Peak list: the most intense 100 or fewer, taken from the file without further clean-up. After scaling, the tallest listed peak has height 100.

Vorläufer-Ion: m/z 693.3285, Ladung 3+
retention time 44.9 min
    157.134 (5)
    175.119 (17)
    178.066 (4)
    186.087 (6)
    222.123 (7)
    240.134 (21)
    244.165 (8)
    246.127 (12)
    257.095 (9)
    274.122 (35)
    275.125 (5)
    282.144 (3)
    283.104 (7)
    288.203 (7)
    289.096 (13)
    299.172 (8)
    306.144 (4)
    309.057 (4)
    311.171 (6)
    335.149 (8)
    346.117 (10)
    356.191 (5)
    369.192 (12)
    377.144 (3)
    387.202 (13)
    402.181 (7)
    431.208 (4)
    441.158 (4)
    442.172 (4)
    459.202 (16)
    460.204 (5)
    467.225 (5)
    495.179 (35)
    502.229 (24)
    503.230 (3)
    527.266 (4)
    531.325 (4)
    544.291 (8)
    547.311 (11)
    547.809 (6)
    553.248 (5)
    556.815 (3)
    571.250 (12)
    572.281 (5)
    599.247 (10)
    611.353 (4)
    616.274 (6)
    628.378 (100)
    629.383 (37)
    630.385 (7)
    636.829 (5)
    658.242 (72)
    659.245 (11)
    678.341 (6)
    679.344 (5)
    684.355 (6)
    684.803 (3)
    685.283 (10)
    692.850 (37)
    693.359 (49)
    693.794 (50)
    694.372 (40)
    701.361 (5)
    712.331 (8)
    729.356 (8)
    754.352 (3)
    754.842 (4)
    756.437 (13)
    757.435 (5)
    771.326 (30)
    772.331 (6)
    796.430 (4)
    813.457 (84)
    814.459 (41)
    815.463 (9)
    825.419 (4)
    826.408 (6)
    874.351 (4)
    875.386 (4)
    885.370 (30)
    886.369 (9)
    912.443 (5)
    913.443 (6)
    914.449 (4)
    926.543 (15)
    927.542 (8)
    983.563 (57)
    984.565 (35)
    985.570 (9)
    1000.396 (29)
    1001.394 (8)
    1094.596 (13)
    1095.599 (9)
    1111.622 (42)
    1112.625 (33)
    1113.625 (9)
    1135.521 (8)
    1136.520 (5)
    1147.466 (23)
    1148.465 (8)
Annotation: 244.165 = y2 +PK, 1135.521 = y9, 754.352 = y12^2+ +C[Carbamidomethyl]LV, 441.158 = b4-17, 1136.520 = y9 isotope
Candidates, best first:
  QDVDLC[Carbamidomethyl]LVSSC[Carbamidomethyl]EYKHPK - 0.55
  none of these - 0.45
Measured neutral mass: 2076.964 Da

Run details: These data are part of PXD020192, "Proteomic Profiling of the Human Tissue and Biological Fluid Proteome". The sample was taken from Homo sapiens. Recorded for this sample: material: medulla oblongata; clinical group: normal. Digestion of the proteins employed trypsin. Instrument: Q Exactive HF, HCD.